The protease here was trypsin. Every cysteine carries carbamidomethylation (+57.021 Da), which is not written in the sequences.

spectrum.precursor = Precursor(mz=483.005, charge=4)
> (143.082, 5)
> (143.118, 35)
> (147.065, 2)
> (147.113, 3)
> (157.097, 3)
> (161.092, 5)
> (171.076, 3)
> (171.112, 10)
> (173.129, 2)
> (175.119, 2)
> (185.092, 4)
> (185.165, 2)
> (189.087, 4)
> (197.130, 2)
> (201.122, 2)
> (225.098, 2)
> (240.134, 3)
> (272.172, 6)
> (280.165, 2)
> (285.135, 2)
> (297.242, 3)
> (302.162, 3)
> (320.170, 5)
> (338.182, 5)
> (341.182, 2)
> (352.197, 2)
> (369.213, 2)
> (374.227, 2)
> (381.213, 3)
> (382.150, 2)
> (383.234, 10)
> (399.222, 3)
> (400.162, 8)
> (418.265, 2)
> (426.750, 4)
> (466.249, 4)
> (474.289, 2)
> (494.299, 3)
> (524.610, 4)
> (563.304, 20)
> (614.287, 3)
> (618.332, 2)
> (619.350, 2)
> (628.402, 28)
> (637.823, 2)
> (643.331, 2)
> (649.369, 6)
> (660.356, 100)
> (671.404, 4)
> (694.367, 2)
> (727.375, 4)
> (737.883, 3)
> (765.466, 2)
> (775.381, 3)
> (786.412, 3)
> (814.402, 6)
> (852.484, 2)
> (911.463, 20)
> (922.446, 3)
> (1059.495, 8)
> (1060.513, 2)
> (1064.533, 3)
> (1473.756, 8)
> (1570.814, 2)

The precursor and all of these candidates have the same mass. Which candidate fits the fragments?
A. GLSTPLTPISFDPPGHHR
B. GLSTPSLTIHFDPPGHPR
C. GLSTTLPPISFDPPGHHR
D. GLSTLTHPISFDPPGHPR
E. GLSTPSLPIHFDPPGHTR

Candidate B, GLSTPSLTIHFDPPGHPR. Number of matched b and y ions: 5 for A, 11 for B, 4 for C, 9 for D and 4 for E.

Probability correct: 0.99
Interpreted peaks:
mz,ion
175.119,y1
272.172,y2
466.249,y4
563.304,y5
660.356,y6
775.381,y7
922.446,y8
1059.495,y9
1473.756,y13
1570.814,y14
171.112,b2
643.331,y6-NH3
240.134,b3-H2O
341.182,b4-H2O
852.484,b9-H2O
143.118,a2
157.097,PS-CO internal
161.092,ST-CO internal
171.076,ST-H2O internal
173.129,LS-CO internal
185.092,PS internal
189.087,ST internal
201.122,LS internal
285.135,HF internal
352.197,TIH internal
399.222,LSTP internal
400.162,HFD internal
649.369,PSLTIH internal